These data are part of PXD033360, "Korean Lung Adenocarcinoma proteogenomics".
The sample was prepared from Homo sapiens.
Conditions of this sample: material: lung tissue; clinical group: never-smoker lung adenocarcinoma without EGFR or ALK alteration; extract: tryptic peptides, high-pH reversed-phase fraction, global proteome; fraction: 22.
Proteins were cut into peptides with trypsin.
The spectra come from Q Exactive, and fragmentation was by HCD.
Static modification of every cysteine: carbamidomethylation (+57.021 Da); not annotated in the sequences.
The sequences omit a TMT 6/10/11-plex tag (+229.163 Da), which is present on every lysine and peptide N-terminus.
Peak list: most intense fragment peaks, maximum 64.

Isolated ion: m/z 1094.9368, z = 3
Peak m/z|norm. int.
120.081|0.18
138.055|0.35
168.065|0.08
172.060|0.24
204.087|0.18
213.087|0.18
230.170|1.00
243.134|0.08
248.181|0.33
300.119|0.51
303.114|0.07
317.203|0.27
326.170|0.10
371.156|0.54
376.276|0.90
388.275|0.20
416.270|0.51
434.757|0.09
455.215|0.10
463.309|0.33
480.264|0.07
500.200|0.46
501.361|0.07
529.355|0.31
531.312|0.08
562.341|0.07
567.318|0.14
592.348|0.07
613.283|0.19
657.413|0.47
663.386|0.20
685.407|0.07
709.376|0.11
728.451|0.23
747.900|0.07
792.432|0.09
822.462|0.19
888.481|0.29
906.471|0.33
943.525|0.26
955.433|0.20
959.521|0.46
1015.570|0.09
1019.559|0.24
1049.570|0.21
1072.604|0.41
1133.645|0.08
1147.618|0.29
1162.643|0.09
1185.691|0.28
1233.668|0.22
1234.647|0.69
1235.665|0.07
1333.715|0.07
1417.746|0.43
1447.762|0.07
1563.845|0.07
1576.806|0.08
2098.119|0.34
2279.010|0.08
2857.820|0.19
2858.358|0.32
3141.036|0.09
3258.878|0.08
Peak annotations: 376.276 = y1 +K | 562.341 = y3 +GE | 531.312 = y7++ | 1233.668 = y9 +GD | 1417.746 = y11 +PS | 709.376 = y11++ | 822.462 = y13++ +IL | 943.525 = y15++ +LE | 2098.119 = y17 +PD | 1049.570 = y17++ | 1162.643 = y19++ +LL | 317.203 = b1 +S | 416.270 = b2 +V | 529.355 = b3 +I | 657.413 = b4 +Q | 728.451 = b5 +A | 888.481 = b6 +C | 959.521 = b7 +A | 1072.604 = b8 +L | 1185.691 = b9 +L | 388.275 = a2 | 501.361 = a3 | 213.087 = PD internal | 243.134 = LE internal | 303.114 = ACA internal | 326.170 = LPD internal | 455.215 = PDLE internal | 230.170 = cleaved tag
Candidate: SVIQACALLPDLEILPSGDRTEIGEK
Conf.: confident
Not ruled out: none found
Modifications: only the fixed ones
Molecular formula: C138[13C]8H246N34[15N]2O46S
Protein's organism: Homo sapiens
Residues whose order the peaks leave open: P10-D11, L12-E13, P16-S17, G18-D19, R20-I23, G24-E25